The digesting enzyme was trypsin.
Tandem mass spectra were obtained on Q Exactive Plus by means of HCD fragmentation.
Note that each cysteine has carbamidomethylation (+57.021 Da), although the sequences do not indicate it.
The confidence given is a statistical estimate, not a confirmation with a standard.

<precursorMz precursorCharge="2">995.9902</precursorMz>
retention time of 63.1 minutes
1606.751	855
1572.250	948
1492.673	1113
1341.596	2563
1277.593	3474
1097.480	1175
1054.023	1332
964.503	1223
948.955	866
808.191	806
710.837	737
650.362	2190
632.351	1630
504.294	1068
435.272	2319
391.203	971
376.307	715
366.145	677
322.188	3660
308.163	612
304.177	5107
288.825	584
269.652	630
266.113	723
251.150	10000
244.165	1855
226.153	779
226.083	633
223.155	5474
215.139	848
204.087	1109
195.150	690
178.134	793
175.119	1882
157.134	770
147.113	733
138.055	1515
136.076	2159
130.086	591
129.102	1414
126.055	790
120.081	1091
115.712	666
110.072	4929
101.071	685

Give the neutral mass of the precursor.
Applying (m/z − 1.00728) × 2 yields 1989.966 Da.

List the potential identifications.
HLALSQPFSFTQQDM(ox)PK
Certainty: very strong

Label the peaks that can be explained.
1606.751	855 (?)
1572.250	948 (?)
1492.673	1113 (?)
1341.596	2563 (y11+)
1277.593	3474 (?)
1097.480	1175 (y9+)
1054.023	1332 (?)
964.503	1223 (b9-NH3+)
948.955	866 (?)
808.191	806 (?)
710.837	737 (?)
650.362	2190 (b6+)
632.351	1630 (b6-H2O+)
504.294	1068 (b5-H2O+)
435.272	2319 (b4+)
391.203	971 (y3+)
376.307	715 (?)
366.145	677 (?)
322.188	3660 (b3+)
308.163	612 (?)
304.177	5107 (b3-H2O+)
288.825	584 (?)
269.652	630 (?)
266.113	723 (?)
251.150	10000 (b2+)
244.165	1855 (y2+)
226.153	779 (y2-H2O+)
226.083	633 (?)
223.155	5474 (a2+)
215.139	848 (?)
204.087	1109 (?)
195.150	690 (?)
178.134	793 (?)
175.119	1882 (?)
157.134	770 (?)
147.113	733 (y1+)
138.055	1515 (?)
136.076	2159 (?)
130.086	591 (y1-NH3+)
129.102	1414 (y1-H2O+)
126.055	790 (?)
120.081	1091 (Imm-F)
115.712	666 (?)
110.072	4929 (Imm-H)
101.071	685 (Imm-Q)

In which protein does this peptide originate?
Sentrin-specific protease 3 (SENP3, Q9H4L4), residues 542 to 558.

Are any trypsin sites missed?
None were missed.